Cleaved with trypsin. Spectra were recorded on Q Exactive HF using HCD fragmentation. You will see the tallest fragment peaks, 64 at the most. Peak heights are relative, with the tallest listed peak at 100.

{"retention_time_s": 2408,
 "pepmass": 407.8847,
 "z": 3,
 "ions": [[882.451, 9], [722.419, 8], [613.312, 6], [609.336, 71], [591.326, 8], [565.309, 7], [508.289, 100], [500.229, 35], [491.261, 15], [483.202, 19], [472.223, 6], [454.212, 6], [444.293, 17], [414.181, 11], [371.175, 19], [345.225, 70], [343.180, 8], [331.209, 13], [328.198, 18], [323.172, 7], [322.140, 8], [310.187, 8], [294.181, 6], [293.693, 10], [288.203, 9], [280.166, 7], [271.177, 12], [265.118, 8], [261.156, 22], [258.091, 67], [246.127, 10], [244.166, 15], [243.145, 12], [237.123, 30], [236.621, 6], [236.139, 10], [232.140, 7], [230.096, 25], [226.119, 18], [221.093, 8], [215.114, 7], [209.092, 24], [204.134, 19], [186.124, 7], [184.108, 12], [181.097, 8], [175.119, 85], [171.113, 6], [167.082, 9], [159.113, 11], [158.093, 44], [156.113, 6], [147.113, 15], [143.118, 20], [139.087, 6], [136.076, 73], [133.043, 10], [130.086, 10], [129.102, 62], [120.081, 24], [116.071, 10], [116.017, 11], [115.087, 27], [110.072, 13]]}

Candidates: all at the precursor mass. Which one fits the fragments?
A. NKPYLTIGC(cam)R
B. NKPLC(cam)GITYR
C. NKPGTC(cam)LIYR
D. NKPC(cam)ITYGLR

Chosen: D (NKPC(cam)ITYGLR). Matched b and y ions by option: 3 for A, 5 for B, 3 for C and 10 for D.

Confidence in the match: 99%
Fragment assignments: {"y(1)": 175.119, "y(2)": 288.203, "y(3)": 345.225, "y(4)": 508.289, "y(5)": 609.336, "y(6)": 722.419, "y(7)": 882.451, "b(2)": 243.145, "b(4)": 500.229, "b(5)": 613.312, "y(1)-NH3": 158.093, "y(2)-NH3": 271.177, "y(3)-NH3": 328.198, "y(4)-NH3": 491.261, "y(5)-H2O": 591.326, "b(2)-NH3": 226.119, "b(3)-NH3": 323.172, "b(4)-NH3": 483.202, "internal GL-CO": 143.118, "internal GL": 171.113, "internal YG": 221.093, "internal PC(cam)-CO": 230.096, "internal TY-CO": 237.123, "internal PC(cam)": 258.091, "internal TY": 265.118, "internal TYG": 322.140, "internal PC(cam)I": 371.175, "internal PC(cam)IT": 472.223, "Imm-C(cam)": 133.043, "Imm-Y": 136.076}